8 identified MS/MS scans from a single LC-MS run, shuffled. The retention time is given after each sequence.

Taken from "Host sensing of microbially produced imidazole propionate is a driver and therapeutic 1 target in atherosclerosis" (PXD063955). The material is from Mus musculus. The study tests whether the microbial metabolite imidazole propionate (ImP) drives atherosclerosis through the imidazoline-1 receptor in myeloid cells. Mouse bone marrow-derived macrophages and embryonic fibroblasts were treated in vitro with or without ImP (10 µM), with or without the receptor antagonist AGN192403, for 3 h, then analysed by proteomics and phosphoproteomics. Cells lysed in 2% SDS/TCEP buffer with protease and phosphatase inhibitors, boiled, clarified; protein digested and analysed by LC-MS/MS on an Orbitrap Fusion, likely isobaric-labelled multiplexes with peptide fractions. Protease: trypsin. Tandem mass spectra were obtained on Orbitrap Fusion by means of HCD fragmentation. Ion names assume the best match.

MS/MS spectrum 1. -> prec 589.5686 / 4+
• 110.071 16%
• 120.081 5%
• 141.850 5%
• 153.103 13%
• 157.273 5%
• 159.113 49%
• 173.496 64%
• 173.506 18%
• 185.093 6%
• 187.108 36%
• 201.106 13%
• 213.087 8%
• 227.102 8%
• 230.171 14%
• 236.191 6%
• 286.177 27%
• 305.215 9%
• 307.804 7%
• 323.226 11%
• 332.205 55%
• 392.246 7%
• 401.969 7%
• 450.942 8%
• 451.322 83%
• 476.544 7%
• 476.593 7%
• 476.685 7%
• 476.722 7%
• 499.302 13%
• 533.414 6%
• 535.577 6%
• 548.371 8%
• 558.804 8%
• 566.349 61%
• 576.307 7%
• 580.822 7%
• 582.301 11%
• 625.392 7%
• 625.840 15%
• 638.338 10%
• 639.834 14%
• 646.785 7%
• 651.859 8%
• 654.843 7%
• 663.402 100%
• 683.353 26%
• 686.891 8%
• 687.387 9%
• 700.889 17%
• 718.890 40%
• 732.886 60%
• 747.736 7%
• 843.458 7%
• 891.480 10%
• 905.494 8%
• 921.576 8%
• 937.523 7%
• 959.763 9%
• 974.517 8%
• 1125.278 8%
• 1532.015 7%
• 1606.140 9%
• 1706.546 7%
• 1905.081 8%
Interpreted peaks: y1 +K[+304.2071] = 451.322, y2 +D = 566.349, y3 +P = 663.402, y3(2+) = 332.205, y14(2+) = 905.494, b2 +SV = 187.108, b3 +V = 286.177, b12(2+) = 654.843, b13(2+) +G = 683.353, b14(2+) +V = 732.886, a2 = 159.113, internal PD-CO = 185.093, internal PD = 213.087, imm H = 110.071, tag ion = 305.215
Rank 1: SVVLM[+15.9949]SHLGRPDGVPMPDK[+304.2071] (90%); alternatively SVVLMSHLGRP[+15.9949]DGVPMPDK[+304.2071] (5%)
Retention time: 121.1 min

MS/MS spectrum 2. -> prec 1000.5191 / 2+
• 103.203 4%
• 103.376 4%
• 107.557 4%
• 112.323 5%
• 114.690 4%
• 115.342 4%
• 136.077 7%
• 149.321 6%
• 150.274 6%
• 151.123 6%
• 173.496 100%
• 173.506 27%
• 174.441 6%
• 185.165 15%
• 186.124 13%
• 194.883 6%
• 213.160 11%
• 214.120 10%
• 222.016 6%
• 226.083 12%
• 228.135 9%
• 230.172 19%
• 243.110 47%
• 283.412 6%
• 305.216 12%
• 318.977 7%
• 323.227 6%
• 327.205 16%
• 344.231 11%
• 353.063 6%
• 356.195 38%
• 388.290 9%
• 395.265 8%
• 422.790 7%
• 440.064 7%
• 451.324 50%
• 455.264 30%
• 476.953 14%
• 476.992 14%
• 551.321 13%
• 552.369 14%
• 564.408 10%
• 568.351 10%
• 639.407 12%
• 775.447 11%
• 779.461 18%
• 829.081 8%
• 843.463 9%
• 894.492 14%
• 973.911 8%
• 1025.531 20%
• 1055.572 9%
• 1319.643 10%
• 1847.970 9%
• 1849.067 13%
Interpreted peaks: y1 +K[+304.2071] = 451.324, y2 +T = 552.369, y3 +S = 639.407, y5 +GM[+15.9949] = 843.463, y9 = 1319.643, b2 +VI = 213.160, b3 +N = 327.205, b4 +Q = 455.264, b5 +I = 568.351, y5-CH4SO = 779.461, b5-NH3 = 551.321, b8-NH3 = 894.492, b9-NH3 = 1025.531, a2 = 185.165, internal INQ = 356.195, tag ion = 305.216
Rank 1: VINQILTEMDGM[+15.9949]STK[+304.2071] (95%)
Retention time: 170.6 min

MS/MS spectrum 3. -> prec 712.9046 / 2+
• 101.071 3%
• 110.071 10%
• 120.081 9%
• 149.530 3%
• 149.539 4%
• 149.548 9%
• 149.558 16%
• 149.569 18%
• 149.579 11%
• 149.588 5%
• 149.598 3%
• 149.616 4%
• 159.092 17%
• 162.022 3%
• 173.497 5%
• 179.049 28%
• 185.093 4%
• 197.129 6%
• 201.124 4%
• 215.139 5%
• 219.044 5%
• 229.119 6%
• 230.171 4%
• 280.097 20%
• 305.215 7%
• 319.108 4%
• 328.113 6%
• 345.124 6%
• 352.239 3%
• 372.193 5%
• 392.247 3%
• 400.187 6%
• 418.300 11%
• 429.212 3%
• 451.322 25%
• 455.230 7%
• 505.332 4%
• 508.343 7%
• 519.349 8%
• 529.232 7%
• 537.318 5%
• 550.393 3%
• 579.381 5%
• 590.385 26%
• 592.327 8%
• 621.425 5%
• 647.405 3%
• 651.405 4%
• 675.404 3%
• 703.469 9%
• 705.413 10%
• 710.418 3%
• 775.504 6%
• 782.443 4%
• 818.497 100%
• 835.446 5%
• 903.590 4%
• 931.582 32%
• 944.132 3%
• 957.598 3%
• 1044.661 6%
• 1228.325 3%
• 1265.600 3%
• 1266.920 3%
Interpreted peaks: y1 +C[+57.0215] = 179.049, y2 +T = 280.097, b1 +[+304.2071]-L = 418.300, b2 +T = 519.349, b3 +A = 590.385, b4 +I = 703.469, b5 +D = 818.497, b6 +I = 931.582, b7 +L = 1044.661, a6 = 903.590, internal LT-H2O = 197.129, internal ID-CO = 201.124, internal LT = 215.139, internal ID = 229.119, tag ion = 305.215
Rank 1: [+304.2071]-LTAIDILTTC[+57.0215] (99%)
Retention time: 314.7 min

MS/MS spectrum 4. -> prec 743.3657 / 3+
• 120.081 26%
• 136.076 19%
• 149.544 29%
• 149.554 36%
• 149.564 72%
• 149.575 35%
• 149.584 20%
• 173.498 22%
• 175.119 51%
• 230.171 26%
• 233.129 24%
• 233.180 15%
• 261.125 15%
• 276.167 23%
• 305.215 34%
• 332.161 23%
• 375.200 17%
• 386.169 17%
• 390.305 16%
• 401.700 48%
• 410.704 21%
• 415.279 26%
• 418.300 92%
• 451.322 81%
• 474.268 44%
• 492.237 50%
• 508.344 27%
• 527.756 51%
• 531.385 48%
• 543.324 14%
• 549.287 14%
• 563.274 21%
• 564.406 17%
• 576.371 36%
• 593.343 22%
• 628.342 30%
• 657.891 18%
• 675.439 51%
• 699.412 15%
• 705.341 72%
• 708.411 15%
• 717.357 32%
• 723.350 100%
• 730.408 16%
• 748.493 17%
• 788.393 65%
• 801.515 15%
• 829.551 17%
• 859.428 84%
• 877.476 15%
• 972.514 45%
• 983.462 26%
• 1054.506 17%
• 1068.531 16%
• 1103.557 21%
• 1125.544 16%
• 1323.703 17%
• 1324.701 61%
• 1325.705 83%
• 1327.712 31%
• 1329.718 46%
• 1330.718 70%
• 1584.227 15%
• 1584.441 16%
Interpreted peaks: y1 +R = 175.119, y3 +AQ[+0.9840] = 375.200, y4 +V = 474.268, y6 +QD = 717.357, y7 +A = 788.393, y8 +A = 859.428, y9 +L = 972.514, y10 +M = 1103.557, b2 +[+304.2071]-DE = 549.287, b4 +SS = 723.350, b6 +PY = 983.462, b7 +A = 1054.506, b8 +A = 1125.544, b4-H2O = 705.341, internal PYA = 332.161, internal AAQD = 386.169, imm Y = 136.076, tag ion = 305.215
Rank 1: [+304.2071]-DESSPYAAMLAAQDVAQ[+0.9840]R (98%)
Retention time: 203.1 min

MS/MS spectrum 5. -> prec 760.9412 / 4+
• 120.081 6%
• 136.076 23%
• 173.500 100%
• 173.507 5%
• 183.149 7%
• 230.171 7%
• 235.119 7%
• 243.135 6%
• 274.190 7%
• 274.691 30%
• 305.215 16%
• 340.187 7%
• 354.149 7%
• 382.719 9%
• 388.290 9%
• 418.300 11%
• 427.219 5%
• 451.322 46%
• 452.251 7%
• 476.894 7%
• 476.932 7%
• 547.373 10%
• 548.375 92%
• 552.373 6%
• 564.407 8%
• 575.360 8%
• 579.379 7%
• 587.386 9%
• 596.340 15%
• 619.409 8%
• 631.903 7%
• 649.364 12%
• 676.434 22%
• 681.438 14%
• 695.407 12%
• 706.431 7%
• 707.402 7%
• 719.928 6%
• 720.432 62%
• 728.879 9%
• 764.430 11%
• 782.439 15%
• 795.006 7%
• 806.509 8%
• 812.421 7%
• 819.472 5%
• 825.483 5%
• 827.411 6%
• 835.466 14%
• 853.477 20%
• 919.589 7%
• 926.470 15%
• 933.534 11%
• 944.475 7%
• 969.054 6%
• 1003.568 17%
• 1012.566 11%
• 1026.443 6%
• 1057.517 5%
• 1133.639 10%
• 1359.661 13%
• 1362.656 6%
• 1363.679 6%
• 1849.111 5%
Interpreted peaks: y1 +K[+304.2071] = 451.322, y2 +P = 548.375, y2(2+) = 274.691, y3 +A = 619.409, y4 +G = 676.434, b3 +[+304.2071]-SFG = 596.340, b4 +V = 695.407, b5 +S = 782.439, b6 +A = 853.477, b9(2+) +PGK[+304.2071] = 720.432, b13(2+) = 933.534, b14(2+) +A = 969.054, b15(2+) +S = 1012.566, b17(2+) +LE = 1133.639, b5-H2O = 764.430, b6-H2O = 835.466, b15-H2O(2+) = 1003.568, a6 = 825.483, internal LE = 243.135, internal PSLE = 427.219, internal PGK[+304.2071] = 587.386, imm F = 120.081, tag ion = 305.215
Rank 1: [+304.2071]-SFGVSAPGK[+304.2071]PSLEASLEVGAPK[+304.2071] (99%)
Retention time: 225.5 min

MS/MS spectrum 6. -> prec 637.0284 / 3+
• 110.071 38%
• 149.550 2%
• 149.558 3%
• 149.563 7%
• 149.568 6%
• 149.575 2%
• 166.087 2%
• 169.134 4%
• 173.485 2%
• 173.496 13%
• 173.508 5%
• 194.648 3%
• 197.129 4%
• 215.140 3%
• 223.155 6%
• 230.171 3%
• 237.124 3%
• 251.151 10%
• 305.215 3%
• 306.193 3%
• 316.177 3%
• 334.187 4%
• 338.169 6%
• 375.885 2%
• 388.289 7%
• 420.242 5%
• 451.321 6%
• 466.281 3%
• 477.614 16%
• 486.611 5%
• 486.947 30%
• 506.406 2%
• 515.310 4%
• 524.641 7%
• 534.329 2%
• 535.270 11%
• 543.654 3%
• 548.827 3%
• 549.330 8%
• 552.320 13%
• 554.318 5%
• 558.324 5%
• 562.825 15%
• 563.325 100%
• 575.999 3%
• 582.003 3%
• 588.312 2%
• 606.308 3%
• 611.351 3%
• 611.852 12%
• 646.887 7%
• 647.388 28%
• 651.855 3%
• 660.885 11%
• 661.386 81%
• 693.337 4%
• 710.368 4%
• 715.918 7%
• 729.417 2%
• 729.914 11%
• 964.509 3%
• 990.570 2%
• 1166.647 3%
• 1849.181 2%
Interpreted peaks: y1 +F = 166.087, y2 +A = 237.124, y3 +T = 338.169, y5 +HL = 588.312, b1 +[+304.2071]-D = 420.242, b2 +D = 535.270, b3 +A = 606.308, b4 +S = 693.337, b5(2+) +K[+304.2071] = 563.325, b6(2+) +P = 611.852, b7(2+) +V = 661.386, b8(2+) +H = 729.914, b5-H2O(2+) = 554.318, internal PV-CO = 169.134, internal PV = 197.129, internal LT = 215.140, internal HL-CO = 223.155, internal HL = 251.151, internal PVH = 334.187, imm H = 110.071, tag ion = 305.215
Rank 1: [+304.2071]-DDASK[+304.2071]PVHLTAF (99%)
Retention time: 141.5 min

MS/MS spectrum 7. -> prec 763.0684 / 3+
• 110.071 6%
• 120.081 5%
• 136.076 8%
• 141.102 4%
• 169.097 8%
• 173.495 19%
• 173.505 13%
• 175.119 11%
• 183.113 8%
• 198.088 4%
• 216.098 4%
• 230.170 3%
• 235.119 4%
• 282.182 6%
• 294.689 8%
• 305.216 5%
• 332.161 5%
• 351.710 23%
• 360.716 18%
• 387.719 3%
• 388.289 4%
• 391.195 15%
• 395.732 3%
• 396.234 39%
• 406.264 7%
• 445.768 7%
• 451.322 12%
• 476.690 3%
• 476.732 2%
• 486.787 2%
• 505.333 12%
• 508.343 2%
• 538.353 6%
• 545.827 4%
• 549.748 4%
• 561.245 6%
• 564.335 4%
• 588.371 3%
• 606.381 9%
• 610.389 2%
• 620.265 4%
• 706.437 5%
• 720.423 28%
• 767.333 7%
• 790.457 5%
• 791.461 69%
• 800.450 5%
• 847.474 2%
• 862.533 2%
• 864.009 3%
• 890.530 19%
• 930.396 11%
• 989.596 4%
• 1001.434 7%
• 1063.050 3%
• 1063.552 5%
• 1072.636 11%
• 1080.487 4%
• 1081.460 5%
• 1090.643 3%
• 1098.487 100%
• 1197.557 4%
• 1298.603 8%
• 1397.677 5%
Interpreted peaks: y1 +R = 175.119, y3 +SQ[+0.9840] = 391.195, y5 +ND = 620.265, y6 +F = 767.333, y7 +Y = 930.396, y8 +A = 1001.434, y9 +P = 1098.487, y9(2+) = 549.748, y10 +V = 1197.557, y11 +T = 1298.603, y12 +V = 1397.677, b1 +[+304.2071]-T = 406.264, b2 +V = 505.333, b3 +T = 606.381, b4 +N = 720.423, b5 +A = 791.461, b6 +V = 890.530, b7 +V = 989.596, b8 +T = 1090.643, y9-H2O = 1080.487, y9-NH3 = 1081.460, b3-H2O = 588.371, b8-H2O = 1072.636, a6 = 862.533, internal PA-CO = 141.102, internal PA = 169.097, internal TN-H2O = 198.088, internal TN = 216.098, internal PAY = 332.161, imm F = 120.081, imm Y = 136.076, tag ion = 305.216
Rank 1: [+304.2071]-TVTNAVVTVPAYFNDSQ[+0.9840]R (95%)
Retention time: 212.2 min

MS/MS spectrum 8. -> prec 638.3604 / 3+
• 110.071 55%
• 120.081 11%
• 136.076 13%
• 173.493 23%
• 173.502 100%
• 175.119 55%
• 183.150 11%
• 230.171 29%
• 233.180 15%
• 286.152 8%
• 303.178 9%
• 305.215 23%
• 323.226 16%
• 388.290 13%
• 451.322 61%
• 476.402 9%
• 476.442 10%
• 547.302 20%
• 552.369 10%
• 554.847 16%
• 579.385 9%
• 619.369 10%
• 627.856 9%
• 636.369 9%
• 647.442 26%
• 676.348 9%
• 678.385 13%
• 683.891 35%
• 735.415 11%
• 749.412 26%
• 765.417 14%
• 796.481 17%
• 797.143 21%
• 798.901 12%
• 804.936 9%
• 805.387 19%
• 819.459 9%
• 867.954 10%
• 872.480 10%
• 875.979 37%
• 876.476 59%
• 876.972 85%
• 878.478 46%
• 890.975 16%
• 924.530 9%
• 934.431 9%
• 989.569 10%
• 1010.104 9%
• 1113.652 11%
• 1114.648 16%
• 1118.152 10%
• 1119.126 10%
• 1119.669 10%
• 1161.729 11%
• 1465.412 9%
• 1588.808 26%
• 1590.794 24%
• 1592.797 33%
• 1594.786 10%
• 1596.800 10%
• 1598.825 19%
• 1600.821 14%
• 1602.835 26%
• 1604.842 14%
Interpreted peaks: y1 +R = 175.119, y2 +Q = 303.178, y4 +ML = 547.302, y5 +E = 676.348, y6 +E = 805.387, y7 +Q[+0.9840] = 934.431, b4(2+) = 554.847, b5(2+) +E = 619.369, b6(2+) +E = 683.891, b7(2+) +M = 749.412, y2-NH3 = 286.152, tag ion = 305.215
Rank 1: [+304.2071]-EK[+304.2071]LQ[+0.9840]EEMLQR (99%)
Retention time: 124.9 min